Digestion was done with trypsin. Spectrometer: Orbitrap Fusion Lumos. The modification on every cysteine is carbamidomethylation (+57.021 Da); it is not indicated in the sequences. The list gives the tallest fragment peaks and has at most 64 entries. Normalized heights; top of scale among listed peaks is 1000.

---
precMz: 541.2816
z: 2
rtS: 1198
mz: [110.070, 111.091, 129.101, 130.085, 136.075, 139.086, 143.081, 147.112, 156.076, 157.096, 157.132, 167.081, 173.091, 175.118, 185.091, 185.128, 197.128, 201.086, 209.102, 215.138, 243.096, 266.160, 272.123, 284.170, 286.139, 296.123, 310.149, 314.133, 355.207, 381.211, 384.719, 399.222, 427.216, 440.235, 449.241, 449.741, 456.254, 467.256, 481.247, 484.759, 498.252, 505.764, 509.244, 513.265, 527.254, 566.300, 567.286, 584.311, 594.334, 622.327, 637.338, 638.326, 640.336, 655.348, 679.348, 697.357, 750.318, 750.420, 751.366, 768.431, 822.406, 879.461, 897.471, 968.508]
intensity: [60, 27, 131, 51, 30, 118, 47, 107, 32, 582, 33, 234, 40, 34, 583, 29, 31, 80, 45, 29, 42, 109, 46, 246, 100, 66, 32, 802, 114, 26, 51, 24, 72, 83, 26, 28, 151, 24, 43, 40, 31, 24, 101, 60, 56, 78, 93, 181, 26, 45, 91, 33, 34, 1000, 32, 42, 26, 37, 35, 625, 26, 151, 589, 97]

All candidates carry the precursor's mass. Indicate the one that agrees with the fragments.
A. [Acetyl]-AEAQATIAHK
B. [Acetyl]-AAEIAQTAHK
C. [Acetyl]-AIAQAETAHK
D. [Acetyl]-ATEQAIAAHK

Candidate B, [Acetyl]-AAEIAQTAHK. Matched b and y fragment ions: 9 for A, 16 for B, 6 for C and 5 for D.

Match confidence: 85%
Peak assignments:
| m/z | ion |
|---|---|
| 110.070 | Imm-H |
| 129.101 | y1-H2O |
| 130.085 | y1-NH3 |
| 147.112 | y1 |
| 157.096 | a2 |
| 157.132 | int IA-CO |
| 167.081 | b2-H2O |
| 173.091 | int TA |
| 185.091 | b2 |
| 185.128 | int IA |
| 201.086 | int AE |
| 209.102 | int AH |
| 266.160 | y2-H2O |
| 284.170 | y2 |
| 286.139 | a3 |
| 296.123 | b3-H2O |
| 310.149 | int TAH |
| 314.133 | b3 |
| 355.207 | y3 |
| 384.719 | y7^2 |
| 399.222 | a4 |
| 427.216 | b4 |
| 440.235 | y8-H2O^2 |
| 449.241 | y8^2 |
| 449.741 | y8^2 isotope |
| 456.254 | y4 |
| 484.759 | y9^2 |
| 498.252 | b5 |
| 566.300 | y5-H2O |
| 567.286 | y5-NH3 |
| 584.311 | y5 |
| 637.338 | y6-H2O |
| 638.326 | y6-NH3 |
| 655.348 | y6 |
| 750.420 | y7-H2O |
| 768.431 | y7 |
| 879.461 | y8-H2O |
| 897.471 | y8 |
| 968.508 | y9 |